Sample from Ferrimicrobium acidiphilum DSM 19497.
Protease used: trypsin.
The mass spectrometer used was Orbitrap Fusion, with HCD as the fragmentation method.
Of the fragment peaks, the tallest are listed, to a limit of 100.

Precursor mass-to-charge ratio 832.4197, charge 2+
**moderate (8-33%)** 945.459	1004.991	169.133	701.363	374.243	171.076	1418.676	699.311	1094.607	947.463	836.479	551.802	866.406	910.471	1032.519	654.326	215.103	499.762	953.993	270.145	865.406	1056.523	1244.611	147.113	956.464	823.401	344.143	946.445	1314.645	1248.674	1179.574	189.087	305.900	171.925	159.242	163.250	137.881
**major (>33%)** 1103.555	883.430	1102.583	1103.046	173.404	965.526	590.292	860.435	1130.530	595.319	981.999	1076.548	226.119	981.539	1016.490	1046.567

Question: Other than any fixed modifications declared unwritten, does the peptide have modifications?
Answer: No, none.

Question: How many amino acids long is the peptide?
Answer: A total of 15 residues.

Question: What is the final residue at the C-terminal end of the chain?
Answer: K = lysine.

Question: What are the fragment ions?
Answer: 147.11 -> y1+ | 374.24 -> y4+ | 836.48 -> y8+ | 965.53 -> y9+ | 1102.58 -> y10+ | 551.80 -> y10++ | 701.36 -> y13++ | 699.31 -> b6+ | 1418.68 -> b13+ | 823.40 -> parent-H2O++

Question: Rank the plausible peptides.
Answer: {"FDDALHEFTTIAGVK": 0.99}

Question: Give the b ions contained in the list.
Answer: b6 and b13.